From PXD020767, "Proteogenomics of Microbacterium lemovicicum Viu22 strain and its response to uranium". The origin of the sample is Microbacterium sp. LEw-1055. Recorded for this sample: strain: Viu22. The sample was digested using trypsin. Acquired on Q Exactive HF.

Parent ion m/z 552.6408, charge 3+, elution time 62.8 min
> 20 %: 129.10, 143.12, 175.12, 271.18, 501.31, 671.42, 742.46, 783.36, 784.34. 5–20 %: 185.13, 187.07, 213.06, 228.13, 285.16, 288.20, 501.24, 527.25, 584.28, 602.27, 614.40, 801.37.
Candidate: QATKDAGEIAGLNVLR (probable)
Modifications: none
Explained intensity: 84%
Bonds covered: 7 of 15
Assigned peaks: 175.12 (y1) | 185.13 (internal-IA) | 187.07 (internal-DA) | 228.13 (internal-LN) | 271.18 (y2-NH3) | 285.16 (internal-GLN) | 288.20 (y2) | 501.31 (y4) | 527.25 (b5-NH3) | 614.40 (y5) | 671.42 (y6) | 742.46 (y7) | 783.36 (b8-H2O) | 784.34 (b8-NH3) | 801.37 (b8)